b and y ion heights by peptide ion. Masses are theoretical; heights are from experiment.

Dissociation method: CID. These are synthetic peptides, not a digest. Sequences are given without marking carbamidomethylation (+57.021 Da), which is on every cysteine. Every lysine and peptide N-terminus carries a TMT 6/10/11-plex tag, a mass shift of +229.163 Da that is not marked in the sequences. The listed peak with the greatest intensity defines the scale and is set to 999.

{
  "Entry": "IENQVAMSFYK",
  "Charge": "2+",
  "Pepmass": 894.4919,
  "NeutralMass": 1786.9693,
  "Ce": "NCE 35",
  "mzs": [343.254, 376.276, 472.297, 539.339, 586.340, 686.407, 714.398, 773.440, 813.467, 884.504, 904.480, 975.517, 1015.544, 1074.586, 1102.576, 1202.644, 1249.645, 1316.687, 1412.708, 1445.730],
  "intensities": [180, 280, 320, 350, 190, 500, 679, 639, 689, 280, 360, 999, 370, 490, 210, 180, 100, 370, 140, 320],
  "label": ["b1", "y1", "b2", "y2", "b3", "y3", "b4", "y4", "b5", "b6", "y5", "y6", "b7", "y7", "b8", "y8", "b9", "y9", "b10", "y10"]
}

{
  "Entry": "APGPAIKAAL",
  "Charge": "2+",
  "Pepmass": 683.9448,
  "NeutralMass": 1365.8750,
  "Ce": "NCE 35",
  "mzs": [274.176, 301.207, 398.260, 408.281, 455.282, 456.808, 485.318, 533.845, 547.360, 552.334, 582.879, 618.397, 623.371, 631.434, 736.456, 744.518, 815.555, 912.608, 969.629, 1066.682],
  "intensities": [10, 390, 20, 10, 40, 50, 10, 509, 220, 10, 250, 300, 30, 120, 40, 60, 20, 90, 50, 999],
  "label": ["y3", "b1", "b2", "y6++", "b3", "y7++", "y8++", "y9++", "b7++", "b4", "b8++", "b9++", "b5", "y4", "b6", "y5", "y6", "y7", "y8", "y9"]
}

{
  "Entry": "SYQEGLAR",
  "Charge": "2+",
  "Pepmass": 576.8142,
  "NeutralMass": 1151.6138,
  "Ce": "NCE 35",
  "mzs": [175.119, 246.156, 317.202, 359.240, 416.262, 480.266, 545.304, 608.324, 673.363, 737.367, 794.388, 836.426, 907.472, 978.509],
  "intensities": [150, 30, 140, 20, 999, 160, 150, 250, 130, 849, 500, 250, 529, 470],
  "label": ["y1", "y2", "b1", "y3", "y4", "b2", "y5", "b3", "y6", "b4", "b5", "y7", "b6", "b7"]
}

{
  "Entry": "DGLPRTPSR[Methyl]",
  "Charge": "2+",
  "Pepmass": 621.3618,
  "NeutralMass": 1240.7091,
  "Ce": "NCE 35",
  "mzs": [189.135, 345.197, 364.214, 373.219, 449.267, 474.267, 515.303, 527.298, 612.355, 727.421, 768.457, 897.526, 1053.589],
  "intensities": [20, 120, 20, 20, 999, 30, 50, 30, 320, 40, 20, 90, 30],
  "label": ["y1", "b1", "y6++", "y3", "y8++", "y4", "b3", "b8++", "b4", "y6", "b5", "y8", "b8"]
}

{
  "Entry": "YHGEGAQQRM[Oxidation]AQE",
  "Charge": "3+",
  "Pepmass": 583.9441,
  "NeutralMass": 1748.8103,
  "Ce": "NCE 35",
  "mzs": [265.650, 276.119, 294.161, 347.156, 358.682, 387.193, 393.234, 422.711, 453.709, 486.740, 494.192, 530.292, 550.770, 610.770, 628.820, 650.293, 702.338, 716.357, 737.857, 773.378, 778.351, 801.886, 844.415, 906.410, 972.474, 1034.468],
  "intensities": [43, 43, 43, 21, 149, 298, 21, 319, 21, 383, 21, 170, 298, 43, 170, 128, 213, 64, 999, 21, 128, 829, 106, 85, 21, 43],
  "label": ["b2++", "y2", "b3++", "y3", "b4++", "b5++", "b1", "b6++", "y7++", "b7++", "y4", "b2", "b8++", "y11++", "b9++", "y5", "b10++", "b4", "b11++", "b5", "y6", "b12++", "b6", "y7", "b7", "y9"]
}